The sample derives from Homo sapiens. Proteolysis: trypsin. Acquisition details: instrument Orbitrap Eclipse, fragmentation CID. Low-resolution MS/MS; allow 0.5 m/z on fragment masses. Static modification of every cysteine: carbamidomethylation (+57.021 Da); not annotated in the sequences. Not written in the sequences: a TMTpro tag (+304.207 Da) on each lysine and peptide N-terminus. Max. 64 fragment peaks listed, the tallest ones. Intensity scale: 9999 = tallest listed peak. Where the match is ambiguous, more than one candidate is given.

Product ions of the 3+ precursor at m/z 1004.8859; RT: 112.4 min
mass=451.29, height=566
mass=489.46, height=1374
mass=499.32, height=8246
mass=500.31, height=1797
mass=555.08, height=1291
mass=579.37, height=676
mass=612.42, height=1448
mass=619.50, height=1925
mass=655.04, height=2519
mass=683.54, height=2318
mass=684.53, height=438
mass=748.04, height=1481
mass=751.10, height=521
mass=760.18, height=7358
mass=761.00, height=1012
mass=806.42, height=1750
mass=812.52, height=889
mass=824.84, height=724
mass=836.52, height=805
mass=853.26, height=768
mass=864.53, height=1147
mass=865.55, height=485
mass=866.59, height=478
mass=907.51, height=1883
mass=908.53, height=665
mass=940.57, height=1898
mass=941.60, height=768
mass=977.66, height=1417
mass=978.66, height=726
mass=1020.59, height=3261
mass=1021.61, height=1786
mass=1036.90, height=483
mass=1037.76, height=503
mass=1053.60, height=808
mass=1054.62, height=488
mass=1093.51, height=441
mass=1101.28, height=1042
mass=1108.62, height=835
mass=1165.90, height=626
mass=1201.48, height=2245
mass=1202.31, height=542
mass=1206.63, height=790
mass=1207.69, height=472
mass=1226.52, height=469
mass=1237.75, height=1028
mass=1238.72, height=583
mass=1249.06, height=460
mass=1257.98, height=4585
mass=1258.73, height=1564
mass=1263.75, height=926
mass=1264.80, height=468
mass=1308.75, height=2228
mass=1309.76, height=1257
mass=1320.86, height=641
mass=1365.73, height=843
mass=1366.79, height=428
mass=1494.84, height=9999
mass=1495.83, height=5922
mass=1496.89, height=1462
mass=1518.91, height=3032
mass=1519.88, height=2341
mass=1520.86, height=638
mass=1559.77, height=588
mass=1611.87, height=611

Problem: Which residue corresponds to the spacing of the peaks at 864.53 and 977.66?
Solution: Gap: 113.13 | Match: leucine or isoleucine (L/I) | Residue mass: 113.08

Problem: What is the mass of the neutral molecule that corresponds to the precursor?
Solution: The calculation (m/z − 1.00728) × 3 returns 3011.636 Da.

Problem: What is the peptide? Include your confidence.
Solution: AIVFEIMEAGEPTGPILGAEALPGGLR 99%

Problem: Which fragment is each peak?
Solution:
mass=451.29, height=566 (unknown)
mass=489.46, height=1374 (b2)
mass=499.32, height=8246 (y5)
mass=500.31, height=1797 (y5+i)
mass=555.08, height=1291 (b7²⁺)
mass=579.37, height=676 (unknown)
mass=612.42, height=1448 (y6)
mass=619.50, height=1925 (b8²⁺)
mass=655.04, height=2519 (b9²⁺)
mass=683.54, height=2318 (y7)
mass=684.53, height=438 (y7+i)
mass=748.04, height=1481 (b11²⁺)
mass=751.10, height=521 (y16-H2O²⁺)
mass=760.18, height=7358 (y16²⁺)
mass=761.00, height=1012 (unknown)
mass=806.42, height=1750 (unknown)
mass=812.52, height=889 (y8)
mass=824.84, height=724 (unknown)
mass=836.52, height=805 (a5)
mass=853.26, height=768 (y18²⁺)
mass=864.53, height=1147 (b5)
mass=865.55, height=485 (unknown)
mass=866.59, height=478 (unknown)
mass=907.51, height=1883 (unknown)
mass=908.53, height=665 (unknown)
mass=940.57, height=1898 (y10)
mass=941.60, height=768 (y10+i)
mass=977.66, height=1417 (b6)
mass=978.66, height=726 (b6+i)
mass=1020.59, height=3261 (unknown)
mass=1021.61, height=1786 (unknown)
mass=1036.90, height=483 (unknown)
mass=1037.76, height=503 (unknown)
mass=1053.60, height=808 (y11)
mass=1054.62, height=488 (y11+i)
mass=1093.51, height=441 (unknown)
mass=1101.28, height=1042 (b19²⁺)
mass=1108.62, height=835 (b7)
mass=1165.90, height=626 (b20²⁺)
mass=1201.48, height=2245 (b21²⁺)
mass=1202.31, height=542 (unknown)
mass=1206.63, height=790 (unknown)
mass=1207.69, height=472 (unknown)
mass=1226.52, height=469 (unknown)
mass=1237.75, height=1028 (b8)
mass=1238.72, height=583 (b8+i)
mass=1249.06, height=460 (unknown)
mass=1257.98, height=4585 (b22²⁺)
mass=1258.73, height=1564 (unknown)
mass=1263.75, height=926 (y13)
mass=1264.80, height=468 (y13+i)
mass=1308.75, height=2228 (b9)
mass=1309.76, height=1257 (b9+i)
mass=1320.86, height=641 (y14)
mass=1365.73, height=843 (b10)
mass=1366.79, height=428 (b10+i)
mass=1494.84, height=9999 (b11)
mass=1495.83, height=5922 (b11+i)
mass=1496.89, height=1462 (unknown)
mass=1518.91, height=3032 (y16)
mass=1519.88, height=2341 (y16+i)
mass=1520.86, height=638 (unknown)
mass=1559.77, height=588 (unknown)
mass=1611.87, height=611 (unknown)

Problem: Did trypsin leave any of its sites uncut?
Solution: The peptide contains none.

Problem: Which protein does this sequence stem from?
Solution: Microtubule-associated protein 1A (MAP1A, P78559), residues 1097 to 1123.